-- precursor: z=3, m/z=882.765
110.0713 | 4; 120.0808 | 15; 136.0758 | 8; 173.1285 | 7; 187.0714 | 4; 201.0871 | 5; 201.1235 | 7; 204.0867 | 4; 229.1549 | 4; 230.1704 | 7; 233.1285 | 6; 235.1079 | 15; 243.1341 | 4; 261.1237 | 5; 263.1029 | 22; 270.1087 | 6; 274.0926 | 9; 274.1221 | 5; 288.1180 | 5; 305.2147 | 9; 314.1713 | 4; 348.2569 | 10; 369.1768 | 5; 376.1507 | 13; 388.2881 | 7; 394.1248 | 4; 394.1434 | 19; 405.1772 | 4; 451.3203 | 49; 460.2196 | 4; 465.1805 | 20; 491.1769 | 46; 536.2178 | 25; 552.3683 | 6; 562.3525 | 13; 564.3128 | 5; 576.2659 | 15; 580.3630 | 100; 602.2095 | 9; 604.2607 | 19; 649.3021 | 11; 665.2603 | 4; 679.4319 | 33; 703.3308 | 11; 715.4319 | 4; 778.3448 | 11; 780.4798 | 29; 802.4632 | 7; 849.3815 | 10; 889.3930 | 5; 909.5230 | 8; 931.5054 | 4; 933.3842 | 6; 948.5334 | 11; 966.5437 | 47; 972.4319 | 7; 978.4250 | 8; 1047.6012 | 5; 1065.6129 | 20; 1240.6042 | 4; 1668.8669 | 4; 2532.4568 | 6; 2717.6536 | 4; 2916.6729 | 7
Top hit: DFMAALEAEPYDDIVGETVEK[+304.2071]
How sure: 0.99
Also possible: none close
Share of listed intensity explained: 81%
Bonds covered: 15 of 20
Peak identities: 451.3203: y1 | 580.3630: y2 | 679.4319: y3 | 780.4798: y4 | 909.5230: y5 | 966.5437: y6 | 1065.6129: y7 | 1668.8669: y12 | 263.1029: b2 | 394.1434: b3 | 465.1805: b4 | 536.2178: b5 | 649.3021: b6 | 778.3448: b7 | 849.3815: b8 | 978.4250: b9 | 562.3525: y2-H2O | 948.5334: y6-H2O | 1047.6012: y7-H2O | 235.1079: a2 | 173.1285: int TV-CO | 187.0714: int GE | 201.0871: int EA | 201.1235: int TV | 233.1285: int PY-CO | 243.1341: int LE | 261.1237: int PY | 270.1087: int GET-H2O | 274.1221: int MAA | 288.1180: int GET | 314.1713: int ALE | 376.1507: int PYD | 394.1248: int YDD | 491.1769: int PYDD | 604.2607: int PYDDI | 703.3308: int PYDDIV | 120.0808: immonium F | 136.0758: immonium Y | 305.2147: whole tag

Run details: The biological material was derived from Rattus norvegicus. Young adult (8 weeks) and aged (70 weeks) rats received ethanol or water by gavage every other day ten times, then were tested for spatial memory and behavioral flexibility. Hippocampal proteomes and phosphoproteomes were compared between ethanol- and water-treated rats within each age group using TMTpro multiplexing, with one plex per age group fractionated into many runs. Conditions of this sample: material: hippocampus; time: aged (70 weeks old at start); tmt mix: ethanol gavage and water gavage rats; fraction: 7. Cleavage enzyme: trypsin. Mass spectrometer used: Q Exactive HF.